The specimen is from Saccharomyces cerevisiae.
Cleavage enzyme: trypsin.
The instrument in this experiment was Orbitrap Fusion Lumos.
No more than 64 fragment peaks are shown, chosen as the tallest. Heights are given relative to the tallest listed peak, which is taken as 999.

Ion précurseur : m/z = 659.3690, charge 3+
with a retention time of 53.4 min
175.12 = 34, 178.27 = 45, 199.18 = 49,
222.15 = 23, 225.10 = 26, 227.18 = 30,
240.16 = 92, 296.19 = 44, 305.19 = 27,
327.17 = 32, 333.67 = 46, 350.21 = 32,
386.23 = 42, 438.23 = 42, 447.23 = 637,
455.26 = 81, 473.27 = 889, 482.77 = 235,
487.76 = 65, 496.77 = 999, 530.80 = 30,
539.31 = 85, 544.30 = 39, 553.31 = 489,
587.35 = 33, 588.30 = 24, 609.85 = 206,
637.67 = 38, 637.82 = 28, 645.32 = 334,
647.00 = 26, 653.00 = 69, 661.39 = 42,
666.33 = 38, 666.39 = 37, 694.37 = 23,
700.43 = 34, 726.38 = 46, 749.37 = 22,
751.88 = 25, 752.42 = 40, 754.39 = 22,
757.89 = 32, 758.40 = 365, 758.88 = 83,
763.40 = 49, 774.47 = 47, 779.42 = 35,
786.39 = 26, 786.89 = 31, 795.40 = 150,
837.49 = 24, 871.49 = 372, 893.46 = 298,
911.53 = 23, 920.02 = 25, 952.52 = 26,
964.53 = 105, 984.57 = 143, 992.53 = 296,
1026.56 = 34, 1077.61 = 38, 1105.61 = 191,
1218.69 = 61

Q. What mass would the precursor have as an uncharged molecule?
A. 1975.085 Da, found by subtracting 1.00728 from the m/z and multiplying the difference by 3.

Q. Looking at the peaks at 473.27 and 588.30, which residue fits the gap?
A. Delta = 115.03; match: aspartate (D) (residue mass 115.03).

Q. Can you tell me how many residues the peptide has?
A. Peptide length = 19 residues.

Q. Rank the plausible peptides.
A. HSIRGDINVLLLGDPGTAK [99%]

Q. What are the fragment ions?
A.
int(LL-28): 199.18
b2: 225.10
int(LL): 227.18
int(PGTA): 327.17
b6^2: 333.67
b8-18^2: 438.23
b8^2: 447.23
y5-18: 455.26
y5: 473.27
b9-18^2: 487.76
b9^2: 496.77
b10-18^2: 544.30
b10^2: 553.31
y6: 588.30
b11^2: 609.85
y7: 645.32
b6: 666.33
b12^2: 666.39
b14^2: 752.42
y8: 758.40
b7: 779.42
y9: 871.49
b8: 893.46
y18^2: 920.02
a9: 964.53
y10: 984.57
b9: 992.53
a10: 1077.61
b10: 1105.61
b11: 1218.69

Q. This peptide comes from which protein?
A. DNA replication licensing factor MCM2 (MCM2, P29469), residues 531 to 549.